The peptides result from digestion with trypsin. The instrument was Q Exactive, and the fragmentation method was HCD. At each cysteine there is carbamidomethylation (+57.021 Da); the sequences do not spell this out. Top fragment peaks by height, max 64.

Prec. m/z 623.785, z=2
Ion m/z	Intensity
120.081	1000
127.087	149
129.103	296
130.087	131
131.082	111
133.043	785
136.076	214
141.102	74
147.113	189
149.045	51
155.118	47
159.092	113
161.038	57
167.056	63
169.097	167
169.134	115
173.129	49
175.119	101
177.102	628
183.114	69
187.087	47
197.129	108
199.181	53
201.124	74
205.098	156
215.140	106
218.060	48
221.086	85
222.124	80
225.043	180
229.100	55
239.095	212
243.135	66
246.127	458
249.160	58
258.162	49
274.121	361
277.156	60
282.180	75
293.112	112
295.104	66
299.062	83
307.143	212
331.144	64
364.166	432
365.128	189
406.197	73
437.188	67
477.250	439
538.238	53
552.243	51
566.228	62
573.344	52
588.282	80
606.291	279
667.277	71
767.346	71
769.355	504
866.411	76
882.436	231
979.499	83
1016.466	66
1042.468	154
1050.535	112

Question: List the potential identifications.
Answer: GFCLYELGCK
Assignment confidence: almost certain

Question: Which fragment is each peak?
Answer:
imm. F	120.081
y1-H2O	129.103
y1-NH3	130.087
imm. C(cam)	133.043
imm. Y	136.076
y1	147.113
a2	177.102
b2-H2O	187.087
b2	205.098
internal-EL-CO	215.140
internal-GC	218.060
internal-EL	243.135
internal-CL-CO	246.127
internal-LY-CO	249.160
internal-CL	274.121
internal-LY	277.156
internal-YE	293.112
y2	307.143
internal-LGC	331.144
y3	364.166
b3	365.128
internal-LYE	406.197
internal-CLY	437.188
y4	477.250
internal-CLYE	566.228
y5-H2O	588.282
y5	606.291
y6	769.355
y7	882.436
y8	1042.468

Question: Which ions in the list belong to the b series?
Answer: b2 and b3.